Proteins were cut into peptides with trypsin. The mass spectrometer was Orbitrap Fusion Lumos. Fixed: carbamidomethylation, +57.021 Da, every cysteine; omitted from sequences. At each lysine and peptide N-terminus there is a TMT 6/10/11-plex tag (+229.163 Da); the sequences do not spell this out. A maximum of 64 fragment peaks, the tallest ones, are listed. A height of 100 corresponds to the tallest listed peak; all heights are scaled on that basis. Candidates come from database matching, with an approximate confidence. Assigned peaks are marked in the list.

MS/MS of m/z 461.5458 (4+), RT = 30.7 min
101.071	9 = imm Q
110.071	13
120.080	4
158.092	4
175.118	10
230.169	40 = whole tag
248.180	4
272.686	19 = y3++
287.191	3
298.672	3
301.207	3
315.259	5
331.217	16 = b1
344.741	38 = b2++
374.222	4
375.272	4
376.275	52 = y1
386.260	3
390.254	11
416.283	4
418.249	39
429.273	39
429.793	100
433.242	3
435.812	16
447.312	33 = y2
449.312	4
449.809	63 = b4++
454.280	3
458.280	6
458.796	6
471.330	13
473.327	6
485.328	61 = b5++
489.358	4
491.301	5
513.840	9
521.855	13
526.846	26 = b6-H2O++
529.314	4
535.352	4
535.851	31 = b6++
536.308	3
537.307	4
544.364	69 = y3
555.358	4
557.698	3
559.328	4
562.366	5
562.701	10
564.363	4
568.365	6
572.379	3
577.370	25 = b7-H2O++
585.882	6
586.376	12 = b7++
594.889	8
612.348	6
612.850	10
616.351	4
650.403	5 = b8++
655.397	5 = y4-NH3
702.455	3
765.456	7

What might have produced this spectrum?
TKPLATTQPAK (0.99)

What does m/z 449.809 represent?
The peak at m/z 449.809 belongs to b4++, i.e. the first 4 residues (TKPL), charge 2+.